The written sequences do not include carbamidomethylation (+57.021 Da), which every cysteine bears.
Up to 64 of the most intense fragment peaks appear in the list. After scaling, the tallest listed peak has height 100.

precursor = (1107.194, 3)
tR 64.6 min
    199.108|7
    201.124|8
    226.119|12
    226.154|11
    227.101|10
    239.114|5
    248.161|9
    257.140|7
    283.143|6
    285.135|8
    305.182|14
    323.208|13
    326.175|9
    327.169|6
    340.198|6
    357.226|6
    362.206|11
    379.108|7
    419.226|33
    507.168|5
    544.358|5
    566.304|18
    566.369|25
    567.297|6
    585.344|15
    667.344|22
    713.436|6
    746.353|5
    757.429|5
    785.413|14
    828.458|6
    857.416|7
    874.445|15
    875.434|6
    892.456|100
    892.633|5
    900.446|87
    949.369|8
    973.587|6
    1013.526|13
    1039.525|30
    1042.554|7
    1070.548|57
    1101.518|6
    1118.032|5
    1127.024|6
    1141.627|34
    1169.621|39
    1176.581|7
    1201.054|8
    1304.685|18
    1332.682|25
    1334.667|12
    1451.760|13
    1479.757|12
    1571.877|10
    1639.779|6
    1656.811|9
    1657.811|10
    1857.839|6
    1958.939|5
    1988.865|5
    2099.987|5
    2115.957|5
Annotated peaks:
201.12 → b2+
226.12 → internal-PQ
239.11 → internal-TH
248.16 → y2+
257.14 → internal-HF-CO
285.14 → internal-HF
305.18 → y3+
327.17 → internal-PQT
340.20 → b3-NH3+
357.23 → b3+
362.21 → y4+
419.23 → y5+
566.30 → y6+
585.34 → b5+
667.34 → y7+
757.43 → a7+
785.41 → b7+
874.45 → y9-H2O+
875.43 → y9-NH3+
892.46 → y9+
900.45 → b8+
1013.53 → b9+
1039.53 → y10+
1042.55 → a10+
1070.55 → b10+
1101.52 → p-NH3+++
1141.63 → a11+
1169.62 → b11+
1176.58 → y11+
1304.69 → a12+
1332.68 → b12+
1334.67 → y13+
1857.84 → b15+
Candidate: ISRVEAEDLGVYYCW[+15.9949]QGTHFPQTFGGGTK (70%)
Measured neutral mass: 3318.560 Da

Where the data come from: Digested with trypsin. The mass spectrometer used was Q Exactive, with HCD as the fragmentation method.